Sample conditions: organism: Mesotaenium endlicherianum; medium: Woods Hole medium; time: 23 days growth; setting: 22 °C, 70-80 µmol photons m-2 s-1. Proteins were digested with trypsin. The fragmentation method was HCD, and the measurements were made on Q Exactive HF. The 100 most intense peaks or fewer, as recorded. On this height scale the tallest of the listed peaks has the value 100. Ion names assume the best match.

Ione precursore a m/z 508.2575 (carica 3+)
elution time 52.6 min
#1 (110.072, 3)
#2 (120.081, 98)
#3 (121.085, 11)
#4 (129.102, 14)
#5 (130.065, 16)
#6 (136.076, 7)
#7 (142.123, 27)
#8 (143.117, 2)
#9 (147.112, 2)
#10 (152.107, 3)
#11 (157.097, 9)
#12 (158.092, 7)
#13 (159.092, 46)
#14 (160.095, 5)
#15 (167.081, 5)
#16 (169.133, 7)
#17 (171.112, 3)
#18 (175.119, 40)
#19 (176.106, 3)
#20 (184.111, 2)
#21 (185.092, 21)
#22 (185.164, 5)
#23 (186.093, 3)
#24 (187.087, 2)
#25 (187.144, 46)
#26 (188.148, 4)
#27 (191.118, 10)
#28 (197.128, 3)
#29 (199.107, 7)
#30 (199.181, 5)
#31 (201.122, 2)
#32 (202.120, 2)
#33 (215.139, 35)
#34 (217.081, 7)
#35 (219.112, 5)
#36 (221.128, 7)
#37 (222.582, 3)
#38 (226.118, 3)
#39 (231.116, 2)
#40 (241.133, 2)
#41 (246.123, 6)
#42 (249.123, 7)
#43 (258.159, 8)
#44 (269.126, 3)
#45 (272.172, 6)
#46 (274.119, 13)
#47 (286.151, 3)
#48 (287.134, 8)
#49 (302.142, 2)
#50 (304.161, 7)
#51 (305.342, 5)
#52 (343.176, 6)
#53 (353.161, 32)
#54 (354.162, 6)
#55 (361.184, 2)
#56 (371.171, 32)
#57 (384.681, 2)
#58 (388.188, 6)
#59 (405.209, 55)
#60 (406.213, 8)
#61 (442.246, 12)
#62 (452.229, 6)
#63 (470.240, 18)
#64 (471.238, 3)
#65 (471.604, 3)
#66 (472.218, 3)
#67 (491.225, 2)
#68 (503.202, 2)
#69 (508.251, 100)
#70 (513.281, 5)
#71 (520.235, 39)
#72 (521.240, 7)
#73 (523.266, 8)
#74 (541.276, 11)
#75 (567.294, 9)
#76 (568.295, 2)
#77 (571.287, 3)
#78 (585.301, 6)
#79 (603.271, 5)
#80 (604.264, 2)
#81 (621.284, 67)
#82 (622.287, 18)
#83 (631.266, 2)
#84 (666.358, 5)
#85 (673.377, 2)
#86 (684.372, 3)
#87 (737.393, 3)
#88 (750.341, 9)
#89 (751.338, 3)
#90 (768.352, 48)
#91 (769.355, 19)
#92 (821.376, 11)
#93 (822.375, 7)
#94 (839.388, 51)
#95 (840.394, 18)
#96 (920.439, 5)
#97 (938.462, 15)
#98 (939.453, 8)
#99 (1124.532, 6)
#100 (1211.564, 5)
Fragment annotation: imm F = 120.081, y5 = 621.284, y3 = 405.209, y7 = 839.388, y6 = 768.352, imm W = 159.092, a2 = 187.144, y1 = 175.119, y4 = 520.235, b2 = 215.139, int. PSW-H2O = 353.161, int. PSW = 371.171, int. PS = 185.092, y6 iso1 = 769.355, int. PSWV = 470.240, y7 iso1 = 840.394, y5 iso1 = 622.287, y8 = 938.462, int. SW = 274.119, int. PSWVA = 541.276, y7-H2O = 821.376, imm F iso1 = 121.085, int. AF-CO = 191.118, int. PS-CO = 157.097, b5-H2O = 567.294, y6-H2O = 750.341, y3 iso1 = 406.213, y2-NH3 = 287.134, int. TD = 217.081, y1-NH3 = 158.092, y7-H2O iso1 = 822.375, int. FT-CO = 221.128, y4 iso1 = 521.240, int. TP = 199.107, int. FT = 249.123, y2 = 304.161, y9 = 1124.532, b5 = 585.301, int. SW-CO = 246.123, int. PSW-H2O iso1 = 354.162, y5-H2O = 603.271, y10 = 1211.564, b6-H2O = 666.358, y8-H2O = 920.439, imm W iso1 = 160.095, int. AF = 219.112, int. PS-H2O = 167.081, a2 iso1 = 188.148, b2-H2O = 197.128, y2-H2O = 286.151, y6-H2O iso1 = 751.338, b6 = 684.372, int. TPSW = 472.218, int. VA = 171.112, b7-H2O = 737.393, b5-H2O iso1 = 568.295, int. VA-CO = 143.117, y5-H2O(2+) = 302.142, y6(2+) = 384.681
Candidates, best first: {"ITPSWVAFTDTER": "99%"}
PTMs: none; Chemical formula: C69H103N17O22; Error: +2.8 ppm; Backbone bonds with an ion: 11 of 12; Observed mass: 1521.751 Da; Residues whose order the peaks leave open: I1-T2